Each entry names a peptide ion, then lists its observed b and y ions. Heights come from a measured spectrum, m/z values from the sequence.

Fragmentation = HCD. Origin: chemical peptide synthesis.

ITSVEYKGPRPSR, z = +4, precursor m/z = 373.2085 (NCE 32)
175.119	250	y1
215.139	40	b2
262.151	20	y2
306.682	20	y5^2
335.193	120	y6^2
359.204	70	y3
396.888	40	y10^3
399.241	140	y7^2
425.898	30	y11^3
439.238	20	b12^3
459.581	20	y12^3
480.772	480	y8^2
545.294	999	y9^2
594.828	539	y10^2
612.358	20	y5
638.344	270	y11^2
669.379	30	y6

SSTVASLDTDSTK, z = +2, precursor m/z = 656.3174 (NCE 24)
147.113	10	y1
175.071	50	b2
248.160	20	y2
276.119	150	b3
335.193	40	y3
375.187	160	b4
446.225	130	b5
450.219	30	y4
469.227	20	y9^2
518.761	40	y10^2
533.257	30	b6
551.267	120	y5
569.285	90	y11^2
666.294	250	y6
761.368	10	b8
779.378	190	y7
866.410	709	y8
937.447	999	y9
1036.516	190	y10
1137.563	60	y11

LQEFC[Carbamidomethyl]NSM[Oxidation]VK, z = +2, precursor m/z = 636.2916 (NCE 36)
147.113	186	y1
242.150	999	b2
246.181	151	y2
371.193	232	b3
377.665	23	y6^2
393.217	186	y3
451.199	46	y7^2
480.249	267	y4
594.292	314	y5
754.322	395	y6
901.391	430	y7
1030.433	534	y8

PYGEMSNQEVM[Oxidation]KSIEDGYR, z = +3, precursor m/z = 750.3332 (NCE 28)
175.119	50	y1
261.123	325	b2
318.145	125	b3
395.204	300	y3
447.187	150	b4
484.246	50	y8^2
510.231	75	y4
557.763	50	y9^2
578.228	75	b5
607.298	75	y10^2
639.273	125	y5
665.260	25	b6
671.819	25	y11^2
735.848	25	y12^2
749.321	25	b13^2
752.357	125	y6
792.870	75	y13^2
836.386	250	y14^2
839.389	300	y7
901.906	275	y15^2
927.898	75	b16^2
966.427	75	y16^2
967.484	125	y8
994.938	999	y17^2
1036.404	75	b9
1076.470	400	y18^2
1114.520	75	y9
1135.472	50	b10
1213.588	50	y10

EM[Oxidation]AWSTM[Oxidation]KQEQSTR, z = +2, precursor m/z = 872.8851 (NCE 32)
175.119	545	y1
277.085	726	b2
348.122	863	b3
363.199	636	y3
491.257	681	y4
606.288	409	y10^2
620.300	590	y5
699.328	500	y11^2
734.846	590	y12^2
748.358	999	y6
876.453	863	y7
1023.489	363	y8
1124.536	500	y9
1211.568	772	y10
1397.648	409	y11

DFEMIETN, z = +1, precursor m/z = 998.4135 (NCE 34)
133.061	60	y1
234.108	90	y2
263.103	390	b2
363.151	20	y3
392.145	999	b3
523.186	180	b4
636.270	20	b5

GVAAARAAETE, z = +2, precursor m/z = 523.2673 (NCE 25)
148.060	500	y1
157.097	500	b2
228.134	400	b3
249.108	809	y2
299.171	150	b4
370.208	60	b5
378.151	100	y3
399.217	60	b9^2
409.704	20	y8^2
445.222	260	y9^2
449.188	20	y4
449.741	130	b10^2
494.757	20	y10^2
520.225	30	y5
526.310	90	b6
597.347	80	b7
668.384	380	b8
676.326	160	y6
747.363	410	y7
797.426	779	b9
818.400	500	y8
889.437	999	y9
898.474	320	b10

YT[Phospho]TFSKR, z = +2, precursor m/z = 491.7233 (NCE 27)
175.119	380	y1
269.161	50	y4^2
303.214	70	y2
319.685	290	y5^2
345.085	140	b2
390.246	370	y3
410.192	50	y6^2
537.314	809	y4
638.362	999	y5
819.376	30	y6

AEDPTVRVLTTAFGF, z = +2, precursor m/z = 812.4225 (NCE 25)
166.086	260	y1
201.087	90	b2
223.108	440	y2
316.114	190	b3
370.176	759	y3
441.213	200	y4
542.261	120	y5
592.320	190	b11^2
627.838	589	b12^2
643.309	250	y6
654.869	140	y12^2
701.372	380	b13^2
712.383	100	y13^2
729.883	230	b14^2
756.393	60	y7
769.384	90	b7
868.452	100	b8
981.536	500	b9
1011.562	140	y9
1082.584	290	b10
1183.632	320	b11
1254.669	999	b12
1308.731	150	y12
1401.737	230	b13
1423.758	60	y13

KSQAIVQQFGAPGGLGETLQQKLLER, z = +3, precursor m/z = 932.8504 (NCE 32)
175.119	180	y1
216.134	30	b2
304.162	100	y2
314.195	30	b6^2
344.193	50	b3
378.224	40	b7^2
415.230	90	b4
417.246	180	y3
442.253	50	b8^2
457.775	10	y7^2
514.317	50	y8^2
515.788	20	b9^2
528.314	280	b5
530.330	190	y4
544.298	40	b10^2
564.840	100	y9^2
579.817	10	b11^2
627.382	230	b6
629.362	30	y10^2
657.872	130	y11^2
658.425	120	y5
685.365	10	b14^2
714.414	60	y12^2
742.925	80	y13^2
755.441	130	b7
770.418	20	b16^2
771.436	60	y14^2
786.483	170	y6
819.962	999	y15^2
855.481	100	y16^2
883.500	130	b8
883.992	100	y17^2
914.542	210	y7
957.526	100	y18^2
1021.555	40	y19^2
1027.626	120	y8
1030.568	70	b9
1085.584	60	y20^2
1087.589	60	b10
1128.674	160	y9
1135.119	70	y21^2
1158.627	270	b11
1191.661	30	y22^2
1227.179	20	y23^2
1257.716	70	y10
1312.701	20	b13
1314.738	260	y11
1334.724	20	y25^2
1369.722	20	b14
1427.822	40	y12
1482.806	20	b15
1484.843	50	y13
1541.865	80	y14
1638.917	310	y15
1709.954	10	y16
1766.976	40	y17
1914.044	10	y18

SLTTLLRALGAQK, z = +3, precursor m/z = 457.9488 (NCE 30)
147.113	110	y1
201.123	180	b2
275.171	20	y2
302.171	20	b3
346.208	10	y3
372.230	20	y7^2
403.230	50	y4
428.772	60	y8^2
485.314	100	y9^2
516.314	10	y5
535.838	230	y10^2
586.362	999	y11^2
587.351	180	y6
642.904	30	y12^2
743.452	20	y7
856.536	30	y8
969.620	30	y9